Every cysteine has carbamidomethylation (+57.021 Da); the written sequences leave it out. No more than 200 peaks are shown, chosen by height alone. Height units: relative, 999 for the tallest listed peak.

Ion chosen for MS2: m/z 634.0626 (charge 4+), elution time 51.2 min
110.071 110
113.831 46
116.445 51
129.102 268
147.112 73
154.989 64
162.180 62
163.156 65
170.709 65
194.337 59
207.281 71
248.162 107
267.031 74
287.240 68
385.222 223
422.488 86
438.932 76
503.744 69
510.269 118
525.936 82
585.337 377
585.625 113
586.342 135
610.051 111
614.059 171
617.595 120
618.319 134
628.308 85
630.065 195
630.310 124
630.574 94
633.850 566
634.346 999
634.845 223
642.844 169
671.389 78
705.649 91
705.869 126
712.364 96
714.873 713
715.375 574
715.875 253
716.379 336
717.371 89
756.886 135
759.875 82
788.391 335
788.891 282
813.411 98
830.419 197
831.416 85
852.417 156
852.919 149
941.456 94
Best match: KLLEGEESRLESGM(ox)QNMSIHTK - 90%
Modifications: oxidation on M14; Molecular formula: C104H177N31O38S2; Calculated monoisotopic mass: 2532.2312 Da; Error: -3.9 ppm; Share of listed intensity explained: 52%; Bonds covered: 8 of 21; Protein match: Keratin, type II cytoskeletal 8 (KRT8, P05787); Location: 393-414; Taxon: Homo sapiens
Peak identities: 110.071 is Imm-H; 129.102 is y(1)-18; 147.112 is y(1); 248.162 is y(2); 385.222 is y(3); 525.936 is b(14)^3; 585.337 is y(5); 586.342 is y(5) iso1; 642.844 is b(11)^2; 705.869 is b(13)-18^2; 714.873 is b(13)^2; 715.375 is b(13)^2 iso1; 715.875 is b(13)^2 iso2; 716.379 is b(13)^2 iso3; 788.391 is b(14)^2; 788.891 is b(14)^2 iso1; 813.411 is y(7)-17; 830.419 is y(7); 831.416 is y(7) iso1; 852.417 is b(15)^2; 852.919 is b(15)^2 iso1; 941.456 is y(8)-17

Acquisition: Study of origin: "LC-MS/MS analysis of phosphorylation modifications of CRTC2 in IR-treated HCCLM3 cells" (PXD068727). The origin of the sample is Homo sapiens. Conditions of this sample: strain: HCCLM3; material: cells; treatment: ionizing irradiation; extract: CRTC2 pull-down, tryptic digest. Digestion protease: trypsin. Tandem mass spectra were obtained on Orbitrap Eclipse by means of HCD fragmentation.